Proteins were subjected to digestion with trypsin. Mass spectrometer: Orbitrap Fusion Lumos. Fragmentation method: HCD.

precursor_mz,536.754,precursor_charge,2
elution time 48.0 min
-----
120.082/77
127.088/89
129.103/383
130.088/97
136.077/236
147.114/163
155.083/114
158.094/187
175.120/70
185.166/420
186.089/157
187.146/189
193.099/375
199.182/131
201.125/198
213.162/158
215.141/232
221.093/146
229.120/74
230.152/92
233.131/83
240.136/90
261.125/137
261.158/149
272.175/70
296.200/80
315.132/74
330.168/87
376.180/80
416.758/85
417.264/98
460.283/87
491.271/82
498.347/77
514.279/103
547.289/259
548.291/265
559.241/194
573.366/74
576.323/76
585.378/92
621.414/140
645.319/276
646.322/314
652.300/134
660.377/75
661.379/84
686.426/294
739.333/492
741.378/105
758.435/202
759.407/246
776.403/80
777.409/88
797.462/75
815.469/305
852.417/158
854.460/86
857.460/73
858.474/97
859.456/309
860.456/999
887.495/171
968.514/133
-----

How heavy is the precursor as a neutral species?
1071.493 Da, the result of (m/z minus 1.00728) times 2.

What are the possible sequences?
GYISFEDNK - 99%

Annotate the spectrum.
immonium F (120.082) | y1-H2O (129.103) | y1-NH3 (130.088) | immonium Y (136.077) | y1 (147.114) | a2 (193.099) | b2 (221.093) | y2 (261.158) | y5 (652.300) | y6 (739.333) | y7 (852.417)
Another precursor seems to contribute: NAENAIEALK, charge 2, m/z 536.79; its peaks: b2 (186.089) | b3 (315.132) | y4 (460.283) | y5 (573.366) | y8 (887.495)